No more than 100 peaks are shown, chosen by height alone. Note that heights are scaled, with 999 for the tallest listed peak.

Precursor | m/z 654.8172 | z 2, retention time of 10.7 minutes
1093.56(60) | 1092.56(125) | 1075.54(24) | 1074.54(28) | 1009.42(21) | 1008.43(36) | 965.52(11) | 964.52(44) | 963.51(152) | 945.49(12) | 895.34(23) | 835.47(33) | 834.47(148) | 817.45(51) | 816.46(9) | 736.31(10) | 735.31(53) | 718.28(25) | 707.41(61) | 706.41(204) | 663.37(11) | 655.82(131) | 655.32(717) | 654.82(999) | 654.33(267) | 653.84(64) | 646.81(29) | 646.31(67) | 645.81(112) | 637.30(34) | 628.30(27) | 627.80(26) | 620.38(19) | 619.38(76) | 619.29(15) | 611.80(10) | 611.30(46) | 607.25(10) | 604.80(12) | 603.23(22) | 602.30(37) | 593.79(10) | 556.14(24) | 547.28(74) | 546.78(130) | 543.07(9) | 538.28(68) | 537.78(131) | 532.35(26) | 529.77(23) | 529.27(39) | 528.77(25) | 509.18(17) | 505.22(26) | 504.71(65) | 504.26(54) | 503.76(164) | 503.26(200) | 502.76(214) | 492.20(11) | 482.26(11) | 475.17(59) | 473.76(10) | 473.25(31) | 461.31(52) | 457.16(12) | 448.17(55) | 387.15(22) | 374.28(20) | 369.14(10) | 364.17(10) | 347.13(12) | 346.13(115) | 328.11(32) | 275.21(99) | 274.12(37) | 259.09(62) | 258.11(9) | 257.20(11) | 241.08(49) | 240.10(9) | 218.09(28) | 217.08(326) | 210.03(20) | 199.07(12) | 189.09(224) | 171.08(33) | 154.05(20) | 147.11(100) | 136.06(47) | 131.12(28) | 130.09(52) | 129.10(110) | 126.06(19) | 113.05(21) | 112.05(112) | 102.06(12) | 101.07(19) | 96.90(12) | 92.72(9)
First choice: SEEEQSSASVKK, 0.99
PTMs: none | Molecular formula: C52H89N15O24 | Error: -0.5 ppm | Share of listed intensity explained: 72% | Backbone bonds with an ion: 11 of 11 | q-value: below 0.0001 | Species: Mus musculus | Neutral mass: 1307.620 Da
Peak annotations: 101.07 is imm Q; 102.06 is imm E; 129.10 is y1-H2O; 130.09 is y1-NH3; 147.11 is y1; 189.09 is a2; 199.07 is b2-H2O; 217.08 is b2; 218.09 is b2 M+1; 240.10 is internal EQ-H2O; 241.08 is internal EE-H2O; 257.20 is y2-H2O; 258.11 is internal EQ; 259.09 is internal EE; 275.21 is y2; 328.11 is b3-H2O; 346.13 is b3; 347.13 is b3 M+1; 369.14 is internal EEQ-H2O; 374.28 is y3; 387.15 is internal EEQ; 457.16 is b4-H2O; 461.31 is y4; 473.25 is y9-H2O++; 475.17 is b4; 482.26 is y9++; 532.35 is y5; 537.78 is y10-H2O++; 538.28 is y10-H2O++ M+1; 546.78 is y10++; 547.28 is y10++ M+1; 602.30 is y11-H2O++; 603.23 is b5; 611.30 is y11++; 611.80 is y11++ M+1; 619.38 is y6; 645.81 is precursor-H2O++; 646.31 is precursor-H2O++ M+1; 654.82 is precursor++; 655.32 is precursor++ M+1; 655.82 is precursor++ M+2; 706.41 is y7; 707.41 is y7 M+1; 816.46 is y8-H2O; 817.45 is y8-NH3; 834.47 is y8; 835.47 is y8 M+1; 963.51 is y9; 964.52 is y9 M+1; 965.52 is y9 M+2; 1074.54 is y10-H2O; 1075.54 is y10-H2O M+1; 1092.56 is y10; 1093.56 is y10 M+1

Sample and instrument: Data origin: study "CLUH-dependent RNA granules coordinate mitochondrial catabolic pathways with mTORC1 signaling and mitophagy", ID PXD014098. The sample is from Mus musculus. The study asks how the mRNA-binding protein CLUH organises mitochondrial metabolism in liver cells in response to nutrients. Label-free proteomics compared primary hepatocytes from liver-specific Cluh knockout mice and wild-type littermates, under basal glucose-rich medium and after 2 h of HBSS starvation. Conditions of this sample: material: primary hepatocytes; genotype: liver-specific Cluh knockout. The digestion used trypsin. The measurements used Q Exactive as the mass spectrometer and HCD for fragmentation.